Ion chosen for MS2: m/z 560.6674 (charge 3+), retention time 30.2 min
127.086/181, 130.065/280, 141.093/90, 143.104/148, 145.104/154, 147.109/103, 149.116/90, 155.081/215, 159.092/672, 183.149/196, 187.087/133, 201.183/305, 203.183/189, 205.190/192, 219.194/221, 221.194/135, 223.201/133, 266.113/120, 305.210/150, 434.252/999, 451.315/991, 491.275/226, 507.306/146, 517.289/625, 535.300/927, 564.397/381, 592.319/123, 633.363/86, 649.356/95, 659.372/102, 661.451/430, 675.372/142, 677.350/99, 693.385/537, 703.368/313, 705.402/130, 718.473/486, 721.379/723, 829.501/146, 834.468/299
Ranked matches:
- [iTRAQ8plex]-ETWLQGPLK[iTRAQ8plex] (prob. 0.99)
Modifications: an iTRAQ 8-plex tag on the N-terminus and an iTRAQ 8-plex tag on K9; Formula: C64[13C]14H126N18[15N]2O20; Error: -3.8 ppm; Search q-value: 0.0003; Neutral mass: 1678.980 Da
Annotation:
| m/z | ion |
|---|---|
| 127.086 | internal GP-CO |
| 155.081 | internal GP |
| 159.092 | Imm-W |
| 305.210 | intact tag |
| 434.252 | b1 |
| 451.315 | y1 |
| 507.306 | a2 |
| 517.289 | b2-H2O |
| 535.300 | b2 |
| 564.397 | y2 |
| 661.451 | y3 |
| 693.385 | a3 |
| 703.368 | b3-H2O |
| 718.473 | y4 |
| 721.379 | b3 |
| 829.501 | y5-NH3 |
| 834.468 | b4 |

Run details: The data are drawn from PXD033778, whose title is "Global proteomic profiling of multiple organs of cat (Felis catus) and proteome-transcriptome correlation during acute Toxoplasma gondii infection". The sample analysed here came from Felis catus. Recorded for this sample: time: 7 days post-infection. Protein cleavage by trypsin. The data come from TripleTOF 5600.